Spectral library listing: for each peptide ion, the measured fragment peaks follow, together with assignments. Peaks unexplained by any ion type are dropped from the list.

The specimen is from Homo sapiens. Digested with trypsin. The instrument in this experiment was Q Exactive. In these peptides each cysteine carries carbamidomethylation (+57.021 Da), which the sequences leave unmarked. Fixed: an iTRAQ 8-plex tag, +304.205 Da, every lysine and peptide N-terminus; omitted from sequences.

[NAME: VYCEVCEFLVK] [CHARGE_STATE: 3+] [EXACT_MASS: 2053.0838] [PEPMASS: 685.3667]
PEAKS
102.0553, 20 = immonium E
133.0432, 23 = immonium C(cam)
136.0757, 29 = immonium Y
376.2893, 5 = a1
389.1483, 5 = internal CEV
404.2781, 61 = b1
437.1488, 6 = internal CEF
451.3150, 100 = y1
453.1458, 4 = internal YCE
539.3506, 4 = a2
550.3840, 53 = y2
567.3427, 22 = b2
663.4683, 18 = y3
727.3679, 11 = b3
810.5379, 4 = y4
828.4202, 7 = a4
856.4138, 40 = b4
927.4920, 4 = a5
955.4832, 22 = b5
1115.5254, 9 = b6
1244.5592, 11 = b7
Posterior probability: 99%